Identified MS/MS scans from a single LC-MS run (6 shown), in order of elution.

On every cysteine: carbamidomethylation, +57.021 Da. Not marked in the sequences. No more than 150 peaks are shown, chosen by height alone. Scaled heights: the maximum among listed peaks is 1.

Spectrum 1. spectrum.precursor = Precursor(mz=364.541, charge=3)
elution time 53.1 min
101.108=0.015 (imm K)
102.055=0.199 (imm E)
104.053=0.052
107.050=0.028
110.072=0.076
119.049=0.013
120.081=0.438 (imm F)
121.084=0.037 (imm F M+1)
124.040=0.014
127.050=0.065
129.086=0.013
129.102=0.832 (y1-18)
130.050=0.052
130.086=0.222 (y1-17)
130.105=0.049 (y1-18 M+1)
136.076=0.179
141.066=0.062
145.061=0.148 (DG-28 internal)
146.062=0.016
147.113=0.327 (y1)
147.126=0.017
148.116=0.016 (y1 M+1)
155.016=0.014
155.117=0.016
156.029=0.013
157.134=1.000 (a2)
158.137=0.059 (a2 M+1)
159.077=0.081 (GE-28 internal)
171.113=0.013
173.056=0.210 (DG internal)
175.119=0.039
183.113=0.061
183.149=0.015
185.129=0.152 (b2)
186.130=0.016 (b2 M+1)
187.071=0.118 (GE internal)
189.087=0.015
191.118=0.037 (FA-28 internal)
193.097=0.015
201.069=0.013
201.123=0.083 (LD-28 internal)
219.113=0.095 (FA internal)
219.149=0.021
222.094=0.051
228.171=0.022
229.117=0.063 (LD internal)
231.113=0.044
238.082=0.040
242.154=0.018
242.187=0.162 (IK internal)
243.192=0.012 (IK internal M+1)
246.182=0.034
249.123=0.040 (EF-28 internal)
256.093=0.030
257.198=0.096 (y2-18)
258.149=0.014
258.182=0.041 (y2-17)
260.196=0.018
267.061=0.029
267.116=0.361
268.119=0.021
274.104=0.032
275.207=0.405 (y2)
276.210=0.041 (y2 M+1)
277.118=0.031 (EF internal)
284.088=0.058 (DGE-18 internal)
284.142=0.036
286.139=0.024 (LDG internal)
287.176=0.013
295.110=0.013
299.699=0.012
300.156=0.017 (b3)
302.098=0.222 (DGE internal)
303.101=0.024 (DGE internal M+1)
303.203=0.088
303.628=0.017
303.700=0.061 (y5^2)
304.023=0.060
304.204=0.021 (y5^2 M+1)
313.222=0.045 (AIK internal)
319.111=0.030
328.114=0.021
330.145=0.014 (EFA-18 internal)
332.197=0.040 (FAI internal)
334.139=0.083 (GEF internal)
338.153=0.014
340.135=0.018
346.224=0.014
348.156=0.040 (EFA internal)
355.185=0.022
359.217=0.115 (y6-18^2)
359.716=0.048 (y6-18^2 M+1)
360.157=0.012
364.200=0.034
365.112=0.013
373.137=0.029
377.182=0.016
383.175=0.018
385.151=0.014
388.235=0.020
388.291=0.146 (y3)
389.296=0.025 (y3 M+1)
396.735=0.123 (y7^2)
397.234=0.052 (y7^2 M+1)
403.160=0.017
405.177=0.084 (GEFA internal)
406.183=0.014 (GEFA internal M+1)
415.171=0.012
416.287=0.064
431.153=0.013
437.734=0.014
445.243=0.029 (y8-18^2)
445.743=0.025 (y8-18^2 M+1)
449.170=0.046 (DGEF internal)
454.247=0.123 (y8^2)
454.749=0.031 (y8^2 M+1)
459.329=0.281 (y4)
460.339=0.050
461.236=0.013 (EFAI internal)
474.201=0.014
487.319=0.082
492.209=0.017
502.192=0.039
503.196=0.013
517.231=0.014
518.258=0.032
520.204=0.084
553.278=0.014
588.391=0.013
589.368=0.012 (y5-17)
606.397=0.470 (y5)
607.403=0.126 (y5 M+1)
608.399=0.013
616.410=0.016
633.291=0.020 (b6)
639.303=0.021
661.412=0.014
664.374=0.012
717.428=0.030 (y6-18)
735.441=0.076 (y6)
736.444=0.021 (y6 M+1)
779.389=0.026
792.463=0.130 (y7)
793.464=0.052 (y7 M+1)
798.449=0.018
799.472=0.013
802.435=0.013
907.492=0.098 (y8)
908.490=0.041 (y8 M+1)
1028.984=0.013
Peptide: ALDGEFAIKK (confidence 0.99)
Modified residues: none

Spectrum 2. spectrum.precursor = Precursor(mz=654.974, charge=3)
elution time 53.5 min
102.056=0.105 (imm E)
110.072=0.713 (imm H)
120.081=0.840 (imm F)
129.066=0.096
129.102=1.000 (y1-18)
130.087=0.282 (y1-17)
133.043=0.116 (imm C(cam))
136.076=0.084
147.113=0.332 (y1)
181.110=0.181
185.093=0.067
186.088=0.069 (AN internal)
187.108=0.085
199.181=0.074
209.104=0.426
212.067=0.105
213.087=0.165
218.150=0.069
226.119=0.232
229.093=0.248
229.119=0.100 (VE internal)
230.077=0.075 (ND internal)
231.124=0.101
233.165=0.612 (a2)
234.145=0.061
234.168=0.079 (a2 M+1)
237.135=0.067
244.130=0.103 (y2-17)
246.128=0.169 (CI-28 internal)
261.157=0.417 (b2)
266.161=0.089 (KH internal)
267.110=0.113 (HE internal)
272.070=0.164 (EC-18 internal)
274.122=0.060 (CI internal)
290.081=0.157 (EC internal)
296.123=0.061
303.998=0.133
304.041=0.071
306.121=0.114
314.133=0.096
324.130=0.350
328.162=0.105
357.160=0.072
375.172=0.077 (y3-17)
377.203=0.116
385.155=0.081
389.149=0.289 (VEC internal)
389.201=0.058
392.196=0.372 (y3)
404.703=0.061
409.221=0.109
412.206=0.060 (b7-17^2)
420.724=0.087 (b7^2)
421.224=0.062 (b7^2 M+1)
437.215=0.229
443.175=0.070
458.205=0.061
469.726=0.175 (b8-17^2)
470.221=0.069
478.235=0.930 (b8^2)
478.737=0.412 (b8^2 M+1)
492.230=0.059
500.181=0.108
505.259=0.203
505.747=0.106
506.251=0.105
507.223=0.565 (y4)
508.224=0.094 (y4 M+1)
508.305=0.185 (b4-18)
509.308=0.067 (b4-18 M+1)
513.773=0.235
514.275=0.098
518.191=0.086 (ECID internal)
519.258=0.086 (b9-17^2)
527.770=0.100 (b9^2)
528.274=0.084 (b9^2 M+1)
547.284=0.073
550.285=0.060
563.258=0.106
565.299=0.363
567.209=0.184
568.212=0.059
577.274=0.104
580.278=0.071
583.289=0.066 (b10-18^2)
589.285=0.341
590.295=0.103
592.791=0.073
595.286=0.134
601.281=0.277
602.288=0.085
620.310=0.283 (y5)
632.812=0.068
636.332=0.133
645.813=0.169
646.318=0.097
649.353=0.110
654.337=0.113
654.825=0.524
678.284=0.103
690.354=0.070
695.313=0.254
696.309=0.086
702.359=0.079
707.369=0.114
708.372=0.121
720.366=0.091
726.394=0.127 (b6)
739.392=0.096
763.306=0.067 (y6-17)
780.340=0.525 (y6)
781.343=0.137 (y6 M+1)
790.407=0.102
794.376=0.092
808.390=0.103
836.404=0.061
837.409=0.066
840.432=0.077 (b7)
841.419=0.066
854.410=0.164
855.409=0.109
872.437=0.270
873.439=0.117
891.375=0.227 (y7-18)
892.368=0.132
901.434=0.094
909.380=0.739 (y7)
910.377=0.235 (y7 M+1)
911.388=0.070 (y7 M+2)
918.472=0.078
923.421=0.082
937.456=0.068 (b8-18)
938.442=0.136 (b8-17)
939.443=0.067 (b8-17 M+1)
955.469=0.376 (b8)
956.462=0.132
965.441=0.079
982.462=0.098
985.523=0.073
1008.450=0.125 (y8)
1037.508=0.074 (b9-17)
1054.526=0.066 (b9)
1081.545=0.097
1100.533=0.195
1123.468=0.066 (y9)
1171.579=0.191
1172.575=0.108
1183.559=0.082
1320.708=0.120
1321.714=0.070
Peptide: FLKHEANDVECIDMNK (confidence 0.99)
Modified residues: only the fixed ones

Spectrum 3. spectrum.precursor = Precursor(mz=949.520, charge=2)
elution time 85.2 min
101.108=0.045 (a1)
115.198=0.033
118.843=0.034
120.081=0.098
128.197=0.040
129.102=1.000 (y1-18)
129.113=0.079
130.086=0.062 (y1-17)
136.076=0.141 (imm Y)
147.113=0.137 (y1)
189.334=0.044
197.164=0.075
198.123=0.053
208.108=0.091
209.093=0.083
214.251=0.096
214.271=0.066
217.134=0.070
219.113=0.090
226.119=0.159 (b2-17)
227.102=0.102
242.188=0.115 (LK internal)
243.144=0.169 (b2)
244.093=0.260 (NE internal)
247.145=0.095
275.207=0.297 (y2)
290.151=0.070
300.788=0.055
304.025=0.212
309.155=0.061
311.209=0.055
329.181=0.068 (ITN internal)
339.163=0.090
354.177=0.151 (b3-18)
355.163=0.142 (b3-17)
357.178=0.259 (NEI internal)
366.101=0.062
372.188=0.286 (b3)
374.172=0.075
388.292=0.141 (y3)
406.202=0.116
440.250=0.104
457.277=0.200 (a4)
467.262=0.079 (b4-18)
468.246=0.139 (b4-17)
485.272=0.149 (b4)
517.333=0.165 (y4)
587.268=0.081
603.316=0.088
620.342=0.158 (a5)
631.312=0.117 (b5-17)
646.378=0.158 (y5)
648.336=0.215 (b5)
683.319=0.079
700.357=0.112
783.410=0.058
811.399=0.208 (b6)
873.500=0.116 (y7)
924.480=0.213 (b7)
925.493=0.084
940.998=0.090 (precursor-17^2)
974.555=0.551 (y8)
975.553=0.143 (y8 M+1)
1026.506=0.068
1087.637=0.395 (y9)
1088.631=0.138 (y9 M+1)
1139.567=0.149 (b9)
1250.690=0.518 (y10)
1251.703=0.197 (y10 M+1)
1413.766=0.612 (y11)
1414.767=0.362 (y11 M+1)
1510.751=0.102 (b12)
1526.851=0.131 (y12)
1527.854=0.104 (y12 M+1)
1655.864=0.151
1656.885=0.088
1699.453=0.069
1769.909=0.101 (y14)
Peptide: KNEIYYITNLEELKK (confidence 0.99)
Modified residues: none

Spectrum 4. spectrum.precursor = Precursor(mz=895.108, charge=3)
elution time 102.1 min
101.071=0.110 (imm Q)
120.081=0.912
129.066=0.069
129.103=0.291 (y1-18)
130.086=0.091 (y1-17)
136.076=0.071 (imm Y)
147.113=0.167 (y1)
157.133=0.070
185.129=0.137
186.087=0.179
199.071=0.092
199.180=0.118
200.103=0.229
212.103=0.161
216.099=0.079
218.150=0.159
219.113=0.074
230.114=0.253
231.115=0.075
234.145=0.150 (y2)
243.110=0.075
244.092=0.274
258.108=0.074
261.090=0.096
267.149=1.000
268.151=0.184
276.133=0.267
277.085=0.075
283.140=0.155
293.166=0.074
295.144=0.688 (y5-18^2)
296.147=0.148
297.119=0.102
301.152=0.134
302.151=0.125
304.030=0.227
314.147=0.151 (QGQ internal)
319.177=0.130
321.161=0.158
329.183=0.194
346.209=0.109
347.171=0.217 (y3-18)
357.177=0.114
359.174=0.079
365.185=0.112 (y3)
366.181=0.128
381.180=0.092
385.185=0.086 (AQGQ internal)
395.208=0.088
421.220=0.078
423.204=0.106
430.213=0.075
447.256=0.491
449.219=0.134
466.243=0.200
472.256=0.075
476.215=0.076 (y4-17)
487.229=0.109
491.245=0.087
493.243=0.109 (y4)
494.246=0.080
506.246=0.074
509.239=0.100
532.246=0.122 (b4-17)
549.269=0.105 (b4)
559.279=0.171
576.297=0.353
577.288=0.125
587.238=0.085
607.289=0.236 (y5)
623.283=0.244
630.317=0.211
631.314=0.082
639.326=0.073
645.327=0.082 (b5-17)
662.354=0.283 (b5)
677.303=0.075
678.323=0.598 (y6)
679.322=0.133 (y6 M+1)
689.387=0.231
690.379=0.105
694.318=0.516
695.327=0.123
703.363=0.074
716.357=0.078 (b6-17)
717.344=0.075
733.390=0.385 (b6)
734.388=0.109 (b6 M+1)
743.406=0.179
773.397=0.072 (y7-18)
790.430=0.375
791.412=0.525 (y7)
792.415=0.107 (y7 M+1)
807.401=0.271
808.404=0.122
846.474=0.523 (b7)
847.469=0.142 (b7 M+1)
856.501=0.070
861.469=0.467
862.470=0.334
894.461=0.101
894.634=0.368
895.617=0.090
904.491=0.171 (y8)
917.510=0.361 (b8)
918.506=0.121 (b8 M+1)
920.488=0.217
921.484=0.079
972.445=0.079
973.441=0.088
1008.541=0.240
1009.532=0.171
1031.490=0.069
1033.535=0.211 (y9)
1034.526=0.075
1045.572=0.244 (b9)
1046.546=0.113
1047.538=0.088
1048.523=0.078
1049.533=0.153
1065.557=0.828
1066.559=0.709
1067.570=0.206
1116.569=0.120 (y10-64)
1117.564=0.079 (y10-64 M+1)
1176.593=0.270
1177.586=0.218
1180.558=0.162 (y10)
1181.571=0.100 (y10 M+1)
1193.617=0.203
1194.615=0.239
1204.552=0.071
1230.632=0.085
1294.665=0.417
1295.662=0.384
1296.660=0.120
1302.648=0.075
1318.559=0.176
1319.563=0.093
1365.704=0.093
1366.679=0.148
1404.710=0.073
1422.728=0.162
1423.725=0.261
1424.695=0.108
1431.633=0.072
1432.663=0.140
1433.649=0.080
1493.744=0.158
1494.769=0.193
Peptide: KYEQIALAQGQSDAM[Oxidation]ELIANQMSK (confidence 0.90); else KYEQIALAQGQSDAMELIANQM[Oxidation]SK (confidence 0.05)
Too few site-determining ions to place the modification firmly.
Modified residues: oxidation on M15
Further peaks fit a co-eluting peptide: FFAGATQGFATLETQAK, 2+, precursor 894.45. Ions: 218.150 [y2], 346.209 [y3], 366.181 [b3], 423.204 [b4], 447.256 [y4], 576.297 [y5], 689.387 [y6], 790.430 [y7], 861.469 [y8], 1008.541 [y9], 1065.557 [y10], 1193.617 [y11], 1294.665 [y12], 1365.704 [y13], 1422.728 [y14]

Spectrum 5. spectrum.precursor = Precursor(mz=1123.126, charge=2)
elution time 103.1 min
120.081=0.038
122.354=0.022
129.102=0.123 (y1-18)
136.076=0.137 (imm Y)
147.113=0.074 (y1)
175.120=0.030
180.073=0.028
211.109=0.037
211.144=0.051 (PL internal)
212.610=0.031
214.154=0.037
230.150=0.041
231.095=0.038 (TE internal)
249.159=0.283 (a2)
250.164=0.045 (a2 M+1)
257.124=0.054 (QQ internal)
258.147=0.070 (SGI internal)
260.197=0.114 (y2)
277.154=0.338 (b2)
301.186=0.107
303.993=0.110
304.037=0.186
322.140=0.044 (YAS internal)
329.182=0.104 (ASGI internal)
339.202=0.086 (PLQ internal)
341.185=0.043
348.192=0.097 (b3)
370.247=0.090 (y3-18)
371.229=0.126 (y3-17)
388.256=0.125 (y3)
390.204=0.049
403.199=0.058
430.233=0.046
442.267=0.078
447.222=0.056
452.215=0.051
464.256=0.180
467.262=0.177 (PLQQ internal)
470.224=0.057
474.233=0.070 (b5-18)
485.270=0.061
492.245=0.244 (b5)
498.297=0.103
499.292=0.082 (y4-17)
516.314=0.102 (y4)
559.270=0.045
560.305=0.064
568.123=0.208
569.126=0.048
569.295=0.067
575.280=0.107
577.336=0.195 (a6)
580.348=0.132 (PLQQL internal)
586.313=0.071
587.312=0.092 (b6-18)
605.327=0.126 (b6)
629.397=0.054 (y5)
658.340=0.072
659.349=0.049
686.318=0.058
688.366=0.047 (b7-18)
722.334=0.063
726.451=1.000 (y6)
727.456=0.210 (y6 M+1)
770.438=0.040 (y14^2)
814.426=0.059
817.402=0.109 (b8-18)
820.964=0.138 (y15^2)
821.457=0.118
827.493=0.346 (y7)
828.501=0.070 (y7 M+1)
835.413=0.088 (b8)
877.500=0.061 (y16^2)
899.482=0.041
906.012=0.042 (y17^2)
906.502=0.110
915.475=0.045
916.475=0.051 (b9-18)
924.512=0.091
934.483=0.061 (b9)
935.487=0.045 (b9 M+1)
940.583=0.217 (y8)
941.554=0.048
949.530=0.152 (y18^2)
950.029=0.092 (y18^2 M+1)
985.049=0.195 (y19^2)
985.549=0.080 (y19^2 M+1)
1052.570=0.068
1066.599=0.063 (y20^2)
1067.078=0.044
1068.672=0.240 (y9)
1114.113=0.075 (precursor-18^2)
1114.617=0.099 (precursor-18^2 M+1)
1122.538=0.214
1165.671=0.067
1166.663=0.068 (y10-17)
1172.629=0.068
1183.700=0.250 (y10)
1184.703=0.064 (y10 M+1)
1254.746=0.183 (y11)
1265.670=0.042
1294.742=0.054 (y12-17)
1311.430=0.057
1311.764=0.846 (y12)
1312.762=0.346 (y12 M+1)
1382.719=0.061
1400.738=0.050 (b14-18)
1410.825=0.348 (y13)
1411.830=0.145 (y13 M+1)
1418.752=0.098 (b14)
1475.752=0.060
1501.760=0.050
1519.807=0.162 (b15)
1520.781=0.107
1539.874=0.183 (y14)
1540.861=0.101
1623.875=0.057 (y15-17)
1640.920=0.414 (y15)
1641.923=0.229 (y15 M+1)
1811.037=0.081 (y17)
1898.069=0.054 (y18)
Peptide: LYASGITEVGADKLTPLQQLK (confidence 0.99)
Modified residues: none

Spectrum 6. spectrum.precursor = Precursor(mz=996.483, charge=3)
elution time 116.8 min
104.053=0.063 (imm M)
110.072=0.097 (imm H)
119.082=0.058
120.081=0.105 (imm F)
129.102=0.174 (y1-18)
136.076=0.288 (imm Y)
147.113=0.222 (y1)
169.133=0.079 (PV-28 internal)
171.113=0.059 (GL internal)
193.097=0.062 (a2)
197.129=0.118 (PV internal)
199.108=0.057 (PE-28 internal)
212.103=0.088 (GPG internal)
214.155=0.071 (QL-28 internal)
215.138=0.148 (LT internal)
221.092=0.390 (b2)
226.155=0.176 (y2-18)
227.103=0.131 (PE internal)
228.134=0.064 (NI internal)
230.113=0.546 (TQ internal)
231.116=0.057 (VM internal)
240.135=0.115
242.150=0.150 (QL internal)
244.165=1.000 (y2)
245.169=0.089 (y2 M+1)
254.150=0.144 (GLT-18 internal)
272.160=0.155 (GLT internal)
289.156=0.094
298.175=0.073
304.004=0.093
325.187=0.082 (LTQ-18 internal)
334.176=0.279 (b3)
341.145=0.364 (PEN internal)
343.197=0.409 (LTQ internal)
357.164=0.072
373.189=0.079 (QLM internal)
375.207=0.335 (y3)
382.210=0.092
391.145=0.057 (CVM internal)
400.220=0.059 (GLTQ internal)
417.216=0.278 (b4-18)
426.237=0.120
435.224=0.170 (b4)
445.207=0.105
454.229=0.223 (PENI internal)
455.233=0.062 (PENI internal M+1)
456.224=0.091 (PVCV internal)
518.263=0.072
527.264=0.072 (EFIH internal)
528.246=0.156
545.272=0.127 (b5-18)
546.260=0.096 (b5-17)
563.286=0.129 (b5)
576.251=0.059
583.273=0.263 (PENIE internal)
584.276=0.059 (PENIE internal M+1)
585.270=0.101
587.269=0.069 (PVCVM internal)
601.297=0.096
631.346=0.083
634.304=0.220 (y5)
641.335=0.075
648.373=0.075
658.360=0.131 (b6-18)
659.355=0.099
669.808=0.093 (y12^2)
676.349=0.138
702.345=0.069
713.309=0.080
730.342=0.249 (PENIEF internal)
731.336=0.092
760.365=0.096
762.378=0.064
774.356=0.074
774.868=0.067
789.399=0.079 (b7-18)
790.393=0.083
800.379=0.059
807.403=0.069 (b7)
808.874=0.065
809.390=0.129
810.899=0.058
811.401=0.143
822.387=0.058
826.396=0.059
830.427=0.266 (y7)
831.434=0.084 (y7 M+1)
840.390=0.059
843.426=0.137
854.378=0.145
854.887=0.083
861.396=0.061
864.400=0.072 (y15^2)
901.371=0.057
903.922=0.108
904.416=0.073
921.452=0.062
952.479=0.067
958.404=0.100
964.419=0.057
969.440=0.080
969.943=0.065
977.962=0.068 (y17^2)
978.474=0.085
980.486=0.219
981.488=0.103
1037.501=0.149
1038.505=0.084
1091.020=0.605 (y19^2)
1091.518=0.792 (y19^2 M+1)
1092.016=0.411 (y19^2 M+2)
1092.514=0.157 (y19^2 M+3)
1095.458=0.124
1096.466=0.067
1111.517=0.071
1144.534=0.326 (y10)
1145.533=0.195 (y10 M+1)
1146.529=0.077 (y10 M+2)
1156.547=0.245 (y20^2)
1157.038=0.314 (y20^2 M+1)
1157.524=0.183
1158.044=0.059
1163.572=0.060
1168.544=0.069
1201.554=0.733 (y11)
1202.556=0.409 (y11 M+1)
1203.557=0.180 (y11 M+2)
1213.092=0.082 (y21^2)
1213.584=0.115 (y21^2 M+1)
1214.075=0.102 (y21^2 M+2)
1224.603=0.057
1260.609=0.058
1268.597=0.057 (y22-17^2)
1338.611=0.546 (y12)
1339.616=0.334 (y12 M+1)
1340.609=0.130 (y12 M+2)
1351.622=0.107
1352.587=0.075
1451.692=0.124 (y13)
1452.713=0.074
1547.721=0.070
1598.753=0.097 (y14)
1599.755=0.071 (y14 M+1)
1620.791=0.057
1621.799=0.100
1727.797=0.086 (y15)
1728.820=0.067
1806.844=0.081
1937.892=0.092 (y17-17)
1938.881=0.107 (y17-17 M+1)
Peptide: YGLTQLMPENIEFIHGPGCPVCVMPK (confidence 0.99)
Modified residues: only the fixed ones

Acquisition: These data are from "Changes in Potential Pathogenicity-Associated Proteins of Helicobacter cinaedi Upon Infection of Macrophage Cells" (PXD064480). The sample material stems from Helicobacter cinaedi CCUG 18818 = ATCC BAA-847. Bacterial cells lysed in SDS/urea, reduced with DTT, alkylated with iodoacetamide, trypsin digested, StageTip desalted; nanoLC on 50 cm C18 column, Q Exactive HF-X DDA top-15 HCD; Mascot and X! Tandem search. Sample conditions: strain: ATCC BAA-847. Proteolysis was carried out with trypsin.